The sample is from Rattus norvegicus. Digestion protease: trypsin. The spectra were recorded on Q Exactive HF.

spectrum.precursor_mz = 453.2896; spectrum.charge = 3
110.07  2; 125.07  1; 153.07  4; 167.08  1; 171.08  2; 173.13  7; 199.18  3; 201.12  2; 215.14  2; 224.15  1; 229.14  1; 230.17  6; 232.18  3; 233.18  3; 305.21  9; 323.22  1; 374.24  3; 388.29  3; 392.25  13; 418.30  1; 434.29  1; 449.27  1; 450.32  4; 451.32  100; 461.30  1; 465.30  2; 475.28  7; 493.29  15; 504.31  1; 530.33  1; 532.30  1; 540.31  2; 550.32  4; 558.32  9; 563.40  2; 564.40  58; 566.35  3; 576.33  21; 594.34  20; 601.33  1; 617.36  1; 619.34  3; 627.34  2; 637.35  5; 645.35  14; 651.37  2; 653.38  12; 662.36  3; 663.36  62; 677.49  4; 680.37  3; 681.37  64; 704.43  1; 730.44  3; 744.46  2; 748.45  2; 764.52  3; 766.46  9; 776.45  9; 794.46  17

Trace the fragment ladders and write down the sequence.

Since the precursor at m/z 453.2896 has charge 3+, its neutral mass is 1356.847 Da.

y series (read from the C-terminus; start 19.018, water plus a proton):
y1 451.32: +432.30 = K(+304.21)
y2 564.40: +113.08 = L/I
y3 677.49: +113.09 = L/I
y4 764.52: +87.03 = S
Remaining mass between the last y ion and MH+: 593.33 = a gap, left open

Beginning at a proton (1.007), read the b ions from the N-terminus:
b1 392.25: +391.24 = S with the terminal +304.21
b2 493.29: +101.04 = T
b3 594.34: +101.05 = T
b4 681.37: +87.03 = S
b5 794.46: +113.09 = L/I
Delta mass, final b ion to full peptide (MH+ minus water): 545.38 = a gap, perhaps K(+304.21) + L/I

The match is (tmtpro)-STTSLLK(tmtpro) (calculated mass 1356.847 Da). Telling L from I takes more than these masses.

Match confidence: almost certain
Peaks accounted for: internal SL-CO at 173.13 | internal SL at 201.12 | cleaved tag at 305.21 | b1 at 392.25 | y1-NH3 at 434.29 | y1 at 451.32 | a2 at 465.30 | b2-H2O at 475.28 | b2 at 493.29 | y2 at 564.40 | a3 at 566.35 | b3-H2O at 576.33 | b3 at 594.34 | a4 at 653.38 | b4-H2O at 663.36 | y3 at 677.49 | b4 at 681.37 | y4 at 764.52 | a5 at 766.46 | b5-H2O at 776.45 | b5 at 794.46